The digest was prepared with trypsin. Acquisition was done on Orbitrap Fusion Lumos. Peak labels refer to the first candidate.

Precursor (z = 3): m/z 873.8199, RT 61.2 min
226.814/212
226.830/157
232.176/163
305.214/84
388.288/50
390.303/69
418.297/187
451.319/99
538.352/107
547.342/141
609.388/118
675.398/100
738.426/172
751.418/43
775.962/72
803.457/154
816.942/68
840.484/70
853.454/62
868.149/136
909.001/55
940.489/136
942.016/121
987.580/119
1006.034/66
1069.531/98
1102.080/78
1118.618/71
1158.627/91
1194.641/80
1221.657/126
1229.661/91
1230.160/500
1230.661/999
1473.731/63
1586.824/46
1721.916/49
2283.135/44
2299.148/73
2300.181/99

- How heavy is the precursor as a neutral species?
  A neutral mass of 2618.438 Da follows from (m/z − 1.00728) × 3.

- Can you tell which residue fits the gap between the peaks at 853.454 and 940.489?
  The gap is 87.035, which matches serine (S), residue mass 87.032.

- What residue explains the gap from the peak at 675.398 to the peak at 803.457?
  Spacing 128.059 -> glutamine (Q), residue mass 128.059.

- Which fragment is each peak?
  {"451.319": "y1", "538.352": "y2", "609.388": "y3", "738.426": "y4", "853.454": "y5", "940.489": "y6", "1069.531": "y7", "751.418": "y8(2+)", "816.942": "y9(2+)", "909.001": "y11(2+)", "418.297": "b1", "547.342": "b2", "675.398": "b3", "803.457": "b4", "987.580": "b6", "1118.618": "b7", "775.962": "b8(2+)", "840.484": "b9(2+)", "1006.034": "b12(2+)", "390.303": "a1", "868.149": "prec-17(3+)", "305.214": "whole tag"}

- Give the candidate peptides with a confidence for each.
  (tmtpro)-LEQQALMK(tmtpro)ESDEASK(tmtpro), 0.99

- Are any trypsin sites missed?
  1, located after K8.